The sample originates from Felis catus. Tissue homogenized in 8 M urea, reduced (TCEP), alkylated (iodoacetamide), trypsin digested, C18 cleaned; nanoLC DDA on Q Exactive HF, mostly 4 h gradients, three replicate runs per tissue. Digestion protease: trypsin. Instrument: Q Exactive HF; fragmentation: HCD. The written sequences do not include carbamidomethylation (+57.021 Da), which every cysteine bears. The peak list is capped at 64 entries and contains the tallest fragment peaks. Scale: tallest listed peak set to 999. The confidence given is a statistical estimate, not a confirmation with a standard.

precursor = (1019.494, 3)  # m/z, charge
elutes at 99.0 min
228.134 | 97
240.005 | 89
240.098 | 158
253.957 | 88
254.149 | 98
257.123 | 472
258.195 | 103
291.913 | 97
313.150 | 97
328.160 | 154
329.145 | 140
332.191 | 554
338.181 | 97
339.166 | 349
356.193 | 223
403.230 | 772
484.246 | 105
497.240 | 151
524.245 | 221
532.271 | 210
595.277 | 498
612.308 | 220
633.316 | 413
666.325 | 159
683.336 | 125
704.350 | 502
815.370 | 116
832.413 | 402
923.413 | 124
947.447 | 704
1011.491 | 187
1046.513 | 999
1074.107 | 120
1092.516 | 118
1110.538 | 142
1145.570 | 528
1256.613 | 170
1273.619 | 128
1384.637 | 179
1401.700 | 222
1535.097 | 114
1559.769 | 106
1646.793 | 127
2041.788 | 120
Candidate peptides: {"QQVQGAAQEAVTAAGSSAQQVVDQATEAGQK": 0.99}
Calculated monoisotopic mass: 3055.4806 Da
Cleavages seen: 20 of 30
From protein: Adipogenesis regulatory factor (ADIRF, A0ABI7WPW1)
Taxon: Felis catus
Measured neutral mass: 3055.460 Da
Ion assignments:
228.134 | 97 <int QV>
240.005 | 89 <none>
240.098 | 158 <b2-NH3+>
253.957 | 88 <none>
254.149 | 98 <none>
257.123 | 472 <b2+>
258.195 | 103 <none>
291.913 | 97 <none>
313.150 | 97 <none>
328.160 | 154 <int AQQ>
329.145 | 140 <int AQE>
332.191 | 554 <y3+>
338.181 | 97 <b3-H2O+>
339.166 | 349 <b3-NH3+>
356.193 | 223 <b3+>
403.230 | 772 <y4+>
484.246 | 105 <b4+>
497.240 | 151 <none>
524.245 | 221 <b5-NH3+>
532.271 | 210 <y5+>
595.277 | 498 <b6-NH3+>
612.308 | 220 <b6+>
633.316 | 413 <y6+>
666.325 | 159 <b7-NH3+>
683.336 | 125 <b7+>
704.350 | 502 <y7+>
815.370 | 116 <none>
832.413 | 402 <y8+>
923.413 | 124 <b9-NH3+>
947.447 | 704 <y9+>
1011.491 | 187 <b10+>
1046.513 | 999 <y10+>
1074.107 | 120 <none>
1092.516 | 118 <none>
1110.538 | 142 <b11+>
1145.570 | 528 <y11+>
1256.613 | 170 <y12-NH3+>
1273.619 | 128 <y12+>
1384.637 | 179 <none>
1401.700 | 222 <y13+>
1535.097 | 114 <none>
1559.769 | 106 <y15+>
1646.793 | 127 <y16+>
2041.788 | 120 <none>